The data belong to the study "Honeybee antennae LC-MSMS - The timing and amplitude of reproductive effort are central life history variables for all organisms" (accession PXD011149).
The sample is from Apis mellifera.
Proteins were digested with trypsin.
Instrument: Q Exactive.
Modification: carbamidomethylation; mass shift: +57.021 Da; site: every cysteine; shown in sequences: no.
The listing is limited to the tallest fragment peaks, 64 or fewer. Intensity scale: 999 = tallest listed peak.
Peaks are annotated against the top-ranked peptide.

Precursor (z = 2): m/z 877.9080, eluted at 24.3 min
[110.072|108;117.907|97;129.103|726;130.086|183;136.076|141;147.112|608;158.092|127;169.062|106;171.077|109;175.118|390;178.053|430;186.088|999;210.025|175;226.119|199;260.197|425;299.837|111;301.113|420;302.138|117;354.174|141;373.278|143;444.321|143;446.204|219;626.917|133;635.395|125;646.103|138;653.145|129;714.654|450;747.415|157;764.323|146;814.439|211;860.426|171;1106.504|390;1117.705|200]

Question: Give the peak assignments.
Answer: b2 186.09; y1-H2O 129.10; y1 147.11; y2 260.20; b3 301.11; y10 1106.50; y1-NH3 130.09; y7 747.42; b7 764.32; y3 373.28; y4 444.32; Imm-Y 136.08; a2 158.09; b2-NH3 169.06

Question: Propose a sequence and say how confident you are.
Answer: NADYGKDEDSSEALLK (very strong)

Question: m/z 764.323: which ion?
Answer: m/z 764.323 = b7; the first 7 residues (NADYGKD), charge 1+.

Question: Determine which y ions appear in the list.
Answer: y1, y2, y3, y4, y7 and y10.

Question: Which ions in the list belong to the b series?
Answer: b2, b3 and b7.

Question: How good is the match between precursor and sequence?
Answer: Theory gives m/z 877.9076; the error is then +0.5 ppm.